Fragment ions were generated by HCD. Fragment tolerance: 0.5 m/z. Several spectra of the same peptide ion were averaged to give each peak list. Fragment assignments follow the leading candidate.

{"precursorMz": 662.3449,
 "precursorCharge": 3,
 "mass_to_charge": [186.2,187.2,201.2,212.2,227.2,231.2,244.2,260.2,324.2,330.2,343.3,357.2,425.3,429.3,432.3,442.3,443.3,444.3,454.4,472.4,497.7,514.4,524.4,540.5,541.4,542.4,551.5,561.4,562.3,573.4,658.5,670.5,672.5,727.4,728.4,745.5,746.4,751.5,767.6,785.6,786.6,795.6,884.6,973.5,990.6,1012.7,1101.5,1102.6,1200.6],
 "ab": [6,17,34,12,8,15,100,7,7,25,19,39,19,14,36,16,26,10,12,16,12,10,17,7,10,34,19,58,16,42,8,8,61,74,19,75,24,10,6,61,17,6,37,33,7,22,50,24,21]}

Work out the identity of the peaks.
y2 = 244.2, y3 = 343.3, y4 = 472.4, y5 = 573.4, y6 = 672.5, y7 = 785.6, y8 = 884.6, y9 = 1012.7, b3 = 432.3, b4 = 561.4, b5 = 658.5, b6 = 745.5, b8 = 973.5, b9 = 1101.5, b9^2 = 551.5, b10 = 1200.6, y2-NH3 = 227.2, y4-H2O = 454.4, y7-H2O = 767.6, b6-H2O = 727.4, b9-H2O^2 = 542.4, b4 13C = 562.3, b6-H2O 13C = 728.4, b6 13C = 746.4, y7 13C = 786.6, b9 13C = 1102.6

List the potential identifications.
FHFEPSPMQVLVTEVPK - 99%

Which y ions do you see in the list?
y2, y3, y4, y5, y6, y7, y8 and y9.

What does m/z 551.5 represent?
The peak at m/z 551.5 is the ion b9^2, which here means the first 9 residues (FHFEPSPMQ), charge 2+.

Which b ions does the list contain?
b3, b4, b5, b6, b8, b9 and b10.

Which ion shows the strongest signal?
Peak m/z 244.2 -> y2: the last 2 residues (PK), charge 1+.